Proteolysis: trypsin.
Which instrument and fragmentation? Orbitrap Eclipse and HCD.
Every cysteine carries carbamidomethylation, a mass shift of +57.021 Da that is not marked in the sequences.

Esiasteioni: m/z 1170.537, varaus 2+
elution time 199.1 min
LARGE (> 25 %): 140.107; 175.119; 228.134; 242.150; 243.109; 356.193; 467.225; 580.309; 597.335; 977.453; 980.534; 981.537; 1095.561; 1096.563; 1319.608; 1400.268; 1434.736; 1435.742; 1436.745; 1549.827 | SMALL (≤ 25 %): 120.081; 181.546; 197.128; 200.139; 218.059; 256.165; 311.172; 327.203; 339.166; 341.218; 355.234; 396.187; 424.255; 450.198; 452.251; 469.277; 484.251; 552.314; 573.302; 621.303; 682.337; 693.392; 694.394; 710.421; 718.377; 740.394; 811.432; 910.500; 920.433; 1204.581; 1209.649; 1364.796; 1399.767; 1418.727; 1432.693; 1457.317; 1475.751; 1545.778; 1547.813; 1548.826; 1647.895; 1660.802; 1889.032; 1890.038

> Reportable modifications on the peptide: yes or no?
No, none to report.

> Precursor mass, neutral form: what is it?
By the relation M = (m/z − 1.00728) × 2, M is 2339.059 Da.

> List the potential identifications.
GCFSDLDLIDNLGPAMMLSDR
Confidence: high

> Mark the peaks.
120.081 is imm. F, 175.119 is y1, 218.059 is b2, 621.303 is y5, 920.433 is y8, 977.453 is y9, 1204.581 is y11, 1319.608 is y12, 1432.693 is y13, 1545.778 is y14, 1660.802 is y15

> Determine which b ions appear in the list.
b2.

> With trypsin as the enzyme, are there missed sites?
It has none.

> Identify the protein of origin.
Nuclear pore complex protein Nup85 (NUP85, Q9BW27, Homo sapiens), residues 514 to 534.